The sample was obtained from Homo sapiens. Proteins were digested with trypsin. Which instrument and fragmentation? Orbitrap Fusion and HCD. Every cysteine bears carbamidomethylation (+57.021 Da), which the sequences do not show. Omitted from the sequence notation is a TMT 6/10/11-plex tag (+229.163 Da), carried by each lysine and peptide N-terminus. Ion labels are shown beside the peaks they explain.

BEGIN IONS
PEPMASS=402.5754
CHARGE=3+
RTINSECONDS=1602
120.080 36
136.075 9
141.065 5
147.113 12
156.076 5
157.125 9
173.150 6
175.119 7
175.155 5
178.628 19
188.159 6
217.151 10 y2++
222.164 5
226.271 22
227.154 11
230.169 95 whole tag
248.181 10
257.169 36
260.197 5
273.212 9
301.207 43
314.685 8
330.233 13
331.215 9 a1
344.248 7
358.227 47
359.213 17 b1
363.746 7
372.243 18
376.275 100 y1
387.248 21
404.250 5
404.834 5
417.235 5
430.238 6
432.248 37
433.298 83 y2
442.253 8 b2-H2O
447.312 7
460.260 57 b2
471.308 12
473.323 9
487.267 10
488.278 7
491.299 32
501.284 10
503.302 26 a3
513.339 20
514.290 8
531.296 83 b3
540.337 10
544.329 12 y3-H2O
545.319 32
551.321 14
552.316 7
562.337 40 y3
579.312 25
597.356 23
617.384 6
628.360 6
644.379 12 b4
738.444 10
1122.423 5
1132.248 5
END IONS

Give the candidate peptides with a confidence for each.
{"ETAIEGK": "near certain"}

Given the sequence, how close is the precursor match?
Compared with the calculated m/z (402.5762), the error amounts to -2.1 ppm.

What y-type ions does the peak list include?
y1, y2 and y3.